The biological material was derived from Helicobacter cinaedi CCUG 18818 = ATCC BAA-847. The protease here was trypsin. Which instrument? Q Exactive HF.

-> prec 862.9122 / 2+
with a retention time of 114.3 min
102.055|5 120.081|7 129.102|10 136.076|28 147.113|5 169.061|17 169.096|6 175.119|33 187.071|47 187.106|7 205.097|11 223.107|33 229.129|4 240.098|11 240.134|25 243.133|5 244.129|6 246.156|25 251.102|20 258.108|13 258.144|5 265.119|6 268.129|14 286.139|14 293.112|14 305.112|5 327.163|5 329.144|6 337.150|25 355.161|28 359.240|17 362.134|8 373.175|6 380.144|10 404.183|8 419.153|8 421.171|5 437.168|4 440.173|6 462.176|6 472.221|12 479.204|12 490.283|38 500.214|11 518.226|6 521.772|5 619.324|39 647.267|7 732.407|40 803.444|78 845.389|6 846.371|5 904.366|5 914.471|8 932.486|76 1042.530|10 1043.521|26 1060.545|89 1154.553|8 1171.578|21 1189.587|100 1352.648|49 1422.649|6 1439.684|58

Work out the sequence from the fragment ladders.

The precursor has m/z 862.9122 and charge 2+, which gives a neutral mass of 1723.810 Da.

y series, read from the C-terminus, beginning at water plus a proton (19.018):
y1 175.119: +156.101 = R
y2 246.156: +71.037 = A
y3 359.240: +113.084 = L/I
y4 490.283: +131.043 = M
y5 619.324: +129.041 = E
y6 732.407: +113.083 = L/I
y7 803.444: +71.037 = A
y8 932.486: +129.042 = E
y9 1060.545: +128.059 = Q
y10 1189.587: +129.042 = E
y11 1352.648: +163.061 = Y
y12 1439.684: +87.036 = S
From the end of the y ladder to the whole peptide (MH+): 285.13 = possibly E + R, or V + W (order not shown)

Here is the b series, read from the N-terminus and starting from a proton (1.007):
b 187.071: +186.064 = possibly W, or A + D, or E + G (order not shown)
b 286.139: +99.068 = V
b 373.175: +87.036 = S

What the steps support is (186.064 Da)VSYEQEALEMLAR; they leave the rest open. Leu and Ile weigh the same, so both are written L.

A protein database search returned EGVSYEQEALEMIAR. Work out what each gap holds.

The gap of 186.064 is EG, calculated 186.064.
Calculated mass 1723.809 Da; observed 1723.810 Da.

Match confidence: high
Peak annotations:
m/z 175.119: y1
m/z 246.156: y2
m/z 359.240: y3
m/z 490.283: y4
m/z 619.324: y5
m/z 732.407: y6
m/z 803.444: y7
m/z 932.486: y8
m/z 1060.545: y9
m/z 1189.587: y10
m/z 1352.648: y11
m/z 1439.684: y12
m/z 187.071: b2
m/z 286.139: b3
m/z 373.175: b4
m/z 229.129: y2-NH3
m/z 914.471: y8-H2O
m/z 1042.530: y9-H2O
m/z 1043.521: y9-NH3
m/z 521.772: y9-H2O^2
m/z 1171.578: y10-H2O
m/z 1422.649: y12-NH3
m/z 169.061: b2-H2O
m/z 268.129: b3-H2O
m/z 355.161: b4-H2O
m/z 518.226: b5-H2O
m/z 647.267: b6-H2O
m/z 904.366: b8-H2O
m/z 102.055: a1
m/z 258.144: a3
m/z 169.096: int(VS-H2O)
m/z 187.106: int(VS)
m/z 223.107: int(SY-CO)
m/z 240.098: int(EQ-H2O)
m/z 243.133: int(LE)
m/z 244.129: int(GVS)
m/z 251.102: int(SY)
m/z 258.108: int(EQ)
m/z 265.119: int(YE-CO)
m/z 293.112: int(YE)
m/z 329.144: int(QEA)
m/z 362.134: int(SYE-H2O)
m/z 380.144: int(SYE)
m/z 421.171: int(YEQ)
m/z 136.076: immonium Y